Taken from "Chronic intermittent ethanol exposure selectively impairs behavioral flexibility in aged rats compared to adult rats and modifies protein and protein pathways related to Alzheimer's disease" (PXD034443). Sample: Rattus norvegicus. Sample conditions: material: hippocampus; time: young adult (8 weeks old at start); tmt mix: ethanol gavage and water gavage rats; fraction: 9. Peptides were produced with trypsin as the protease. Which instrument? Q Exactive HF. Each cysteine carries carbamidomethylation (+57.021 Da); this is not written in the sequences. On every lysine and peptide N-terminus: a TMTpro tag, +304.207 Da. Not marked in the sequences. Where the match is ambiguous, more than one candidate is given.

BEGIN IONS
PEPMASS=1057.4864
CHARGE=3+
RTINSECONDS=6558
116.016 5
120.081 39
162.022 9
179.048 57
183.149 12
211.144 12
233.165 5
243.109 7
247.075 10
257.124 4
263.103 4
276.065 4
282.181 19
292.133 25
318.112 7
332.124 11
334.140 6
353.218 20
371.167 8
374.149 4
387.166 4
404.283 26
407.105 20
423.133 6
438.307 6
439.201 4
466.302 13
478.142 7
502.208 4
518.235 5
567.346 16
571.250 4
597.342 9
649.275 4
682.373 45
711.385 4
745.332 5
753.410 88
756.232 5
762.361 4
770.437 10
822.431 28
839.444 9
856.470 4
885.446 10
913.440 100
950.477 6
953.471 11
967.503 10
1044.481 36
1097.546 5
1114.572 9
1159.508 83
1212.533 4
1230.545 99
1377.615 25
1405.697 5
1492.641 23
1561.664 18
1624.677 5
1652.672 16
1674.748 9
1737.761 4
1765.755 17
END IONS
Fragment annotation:
y1 +C: 179.048
y2 +L: 292.133
y3 +F: 439.201
y12: 1405.697
b1 +V: 404.283
b2 +Y: 567.346
b3 +D: 682.373
b4 +A: 753.410
b5 +C: 913.440
b6 +M: 1044.481
b7 +D: 1159.508
b8 +A: 1230.545
b9 +F: 1377.615
b10 +D: 1492.641
b11 +C: 1652.672
b12 +L: 1765.755
b8-H2O: 1212.533
a5: 885.446
a11: 1624.677
a12: 1737.761
internal LP-CO: 183.149
internal LP: 211.144
internal NQ: 243.109
internal MD: 247.075
internal QQ: 257.124
internal FD: 263.103
internal DC: 276.065
internal PLA: 282.181
internal MDA: 318.112
internal DAF: 334.140
internal PLAA: 353.218
internal NQQ: 371.167
internal MNQ: 374.149
internal CMD: 407.105
internal FDC: 423.133
internal PLAAL: 466.302
internal DACM: 478.142
internal MNQQ: 502.208
internal NQQF: 518.235
internal PLAALM: 597.342
imm. F: 120.081
Candidate sequences:
- VYDACMDAFDCLPLAALMNQQFLC (prob. 0.99)
Modifications: only the fixed ones
Formula: C132[13C]7H213N31[15N]2O41S5
Source protein: Protein phosphatase 3 catalytic subunit alpha (Ppp3ca, P63329)
Taxon: Rattus norvegicus
Observed mass: 3169.437 Da
Specificity: one end was not made by the enzyme
Residues the ladder does not order: P13-Q21